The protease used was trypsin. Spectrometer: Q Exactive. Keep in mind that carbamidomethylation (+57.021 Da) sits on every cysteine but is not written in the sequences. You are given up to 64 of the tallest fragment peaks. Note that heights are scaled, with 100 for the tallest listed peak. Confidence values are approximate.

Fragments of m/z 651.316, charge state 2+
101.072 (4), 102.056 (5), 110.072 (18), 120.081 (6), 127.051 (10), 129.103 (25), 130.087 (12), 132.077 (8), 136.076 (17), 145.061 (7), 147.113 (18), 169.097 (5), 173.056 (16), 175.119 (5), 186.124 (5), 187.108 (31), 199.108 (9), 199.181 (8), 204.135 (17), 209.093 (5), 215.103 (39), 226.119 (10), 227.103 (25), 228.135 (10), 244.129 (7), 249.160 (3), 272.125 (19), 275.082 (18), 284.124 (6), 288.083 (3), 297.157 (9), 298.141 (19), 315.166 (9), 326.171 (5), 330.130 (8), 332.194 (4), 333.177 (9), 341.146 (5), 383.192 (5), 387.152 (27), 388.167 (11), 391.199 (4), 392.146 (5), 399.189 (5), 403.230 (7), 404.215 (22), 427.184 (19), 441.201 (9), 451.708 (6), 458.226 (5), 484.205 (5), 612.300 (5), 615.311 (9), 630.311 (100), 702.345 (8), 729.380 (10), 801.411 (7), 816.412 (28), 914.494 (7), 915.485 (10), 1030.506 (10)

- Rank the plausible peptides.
  GDVDVSVPEAEGK
Conf.: almost certain
Competing matches: none in contention

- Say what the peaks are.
  y1 at 147.113 | y2 at 204.135 | y3 at 333.177 | y4 at 404.215 | y6 at 630.311 | y7 at 729.380 | y8 at 816.412 | y9 at 915.485 | y10 at 1030.506 | b2 at 173.056 | b3 at 272.125 | b4 at 387.152 | y1-H2O at 129.103 | y1-NH3 at 130.087 | y2-H2O at 186.124 | y2-NH3 at 187.108 | y3-H2O at 315.166 | y6-H2O at 612.300 | a2 at 145.061 | a3 at 244.129 | internal PE-CO at 199.108 | internal PE-H2O at 209.093 | internal DV at 215.103 | internal PE at 227.103 | internal PEA at 298.141 | internal VPE at 326.171 | internal DVD at 330.130 | internal PEAE at 427.184 | internal PEAEG at 484.205 | immonium E at 102.056
Looks chimeric with: NCIIVSPDAGGAK (2+, m/z 651.33): b2 at 275.082 | y4 at 332.194 | b3 at 388.167 | y5 at 403.230 | y7 at 615.311 | y8 at 702.345 | y9 at 801.411 | y10 at 914.494